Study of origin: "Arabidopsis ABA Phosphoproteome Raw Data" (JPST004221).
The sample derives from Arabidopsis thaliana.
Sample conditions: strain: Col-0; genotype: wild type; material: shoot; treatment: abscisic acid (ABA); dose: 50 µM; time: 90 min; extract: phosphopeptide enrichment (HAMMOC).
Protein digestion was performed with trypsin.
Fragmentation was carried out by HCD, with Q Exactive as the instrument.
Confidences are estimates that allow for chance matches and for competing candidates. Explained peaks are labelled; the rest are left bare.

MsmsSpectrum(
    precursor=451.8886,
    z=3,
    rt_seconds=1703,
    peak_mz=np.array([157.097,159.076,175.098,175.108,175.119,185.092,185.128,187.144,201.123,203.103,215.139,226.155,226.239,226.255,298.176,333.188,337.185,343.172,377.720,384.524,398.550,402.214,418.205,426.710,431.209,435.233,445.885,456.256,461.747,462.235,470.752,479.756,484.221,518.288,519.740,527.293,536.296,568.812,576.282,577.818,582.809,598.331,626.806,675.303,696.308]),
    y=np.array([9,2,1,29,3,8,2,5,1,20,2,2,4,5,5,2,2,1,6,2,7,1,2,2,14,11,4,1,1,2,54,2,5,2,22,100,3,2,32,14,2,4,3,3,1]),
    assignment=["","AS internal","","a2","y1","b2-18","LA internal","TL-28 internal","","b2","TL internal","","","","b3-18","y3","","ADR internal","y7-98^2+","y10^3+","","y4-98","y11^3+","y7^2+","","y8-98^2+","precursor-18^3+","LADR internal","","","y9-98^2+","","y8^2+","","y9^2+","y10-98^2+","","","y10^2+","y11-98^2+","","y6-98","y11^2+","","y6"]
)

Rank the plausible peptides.
TTLADRPVS(ph)ASR
Estimated probability: 95%
Not ruled out: TTLADRPVSAS(ph)R [5%]
Same sequence; the site is what is uncertain.